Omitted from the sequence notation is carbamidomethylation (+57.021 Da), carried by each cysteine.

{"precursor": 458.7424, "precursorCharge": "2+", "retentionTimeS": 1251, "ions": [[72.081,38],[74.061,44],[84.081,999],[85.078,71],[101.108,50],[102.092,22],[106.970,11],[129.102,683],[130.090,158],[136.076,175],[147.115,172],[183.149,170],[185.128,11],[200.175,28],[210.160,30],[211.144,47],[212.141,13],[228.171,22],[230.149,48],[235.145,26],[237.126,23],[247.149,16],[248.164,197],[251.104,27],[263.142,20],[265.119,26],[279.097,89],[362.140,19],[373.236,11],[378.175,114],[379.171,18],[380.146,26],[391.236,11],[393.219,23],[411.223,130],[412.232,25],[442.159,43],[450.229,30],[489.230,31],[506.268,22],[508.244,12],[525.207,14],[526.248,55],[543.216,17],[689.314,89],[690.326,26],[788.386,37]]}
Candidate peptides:
#1 KVYDYTK (secure)
Modifications: none
Chemical formula: C43H65N9O13
Calculated monoisotopic mass: 915.4702 Da
Error: +0.1 ppm
Explained intensity: 76%
Backbone bonds with an ion: 6 of 6
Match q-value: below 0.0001
Residues the ladder does not order: none
Fragment annotation: 147.115 y1, 248.164 y2, 411.223 y3, 526.248 y4, 689.314 y5, 788.386 y6, 228.171 b2, 391.236 b3, 506.268 b4, 129.102 y1-H2O, 230.149 y2-H2O, 393.219 y3-H2O, 508.244 y4-H2O, 210.160 b2-H2O, 211.144 b2-NH3, 489.230 b4-NH3, 101.108 a1, 200.175 a2, 450.229 p-NH3^2, 362.140 int DYT-H2O, 380.146 int DYT, 72.081 imm. V, 74.061 imm. T, 84.081 imm. K-NH3, 136.076 imm. Y

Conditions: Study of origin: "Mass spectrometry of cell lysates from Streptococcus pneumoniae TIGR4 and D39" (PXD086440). The study covers Streptococcus pneumoniae TIGR4 and Streptococcus pneumoniae D39. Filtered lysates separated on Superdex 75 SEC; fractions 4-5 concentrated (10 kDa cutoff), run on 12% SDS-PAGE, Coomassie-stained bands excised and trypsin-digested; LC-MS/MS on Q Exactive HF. Sample conditions: strain: D39; genotype: wild type; material: cell lysate; extract: size-exclusion fractions 4-5, >10 kDa, SDS-PAGE band. Protein cleavage by trypsin. The mass spectrometer used for acquisition was Q Exactive HF.